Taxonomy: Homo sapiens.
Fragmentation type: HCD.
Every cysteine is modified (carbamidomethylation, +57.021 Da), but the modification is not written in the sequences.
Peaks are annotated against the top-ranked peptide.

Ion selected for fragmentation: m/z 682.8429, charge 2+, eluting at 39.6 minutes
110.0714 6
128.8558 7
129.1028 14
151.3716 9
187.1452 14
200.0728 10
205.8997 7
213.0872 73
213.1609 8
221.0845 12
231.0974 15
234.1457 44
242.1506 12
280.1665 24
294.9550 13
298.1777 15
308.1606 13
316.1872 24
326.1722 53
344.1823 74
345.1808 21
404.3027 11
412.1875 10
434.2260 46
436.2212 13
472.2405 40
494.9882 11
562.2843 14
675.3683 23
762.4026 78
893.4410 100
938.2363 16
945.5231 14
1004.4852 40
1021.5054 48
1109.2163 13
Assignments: 234.1457 y2 +SK; 434.2260 y4 +AE; 562.2843 y5 +Q; 675.3683 y6 +L; 762.4026 y7 +S; 893.4410 y8 +M; 1021.5054 y9 +Q; 231.0974 b2 +[Acetyl]-ST; 344.1823 b3 +L; 472.2405 b4 +Q; 129.1028 y1-H2O; 345.1808 y3-H2O; 213.0872 b2-H2O; 326.1722 b3-H2O; 316.1872 a3; 242.1506 int. LQ
Suggested sequence: [Acetyl]-STLQMSLQAESK
ID confidence: almost certain
Chemical formula: C56H97N15O22S
Matched intensity: 72%
From protein: C-type lectin domain family 14 member A (CLEC14A, Q86T13)
Organism: Homo sapiens
Order not shown by the fragments: S1-T2, A9-E10, S11-K12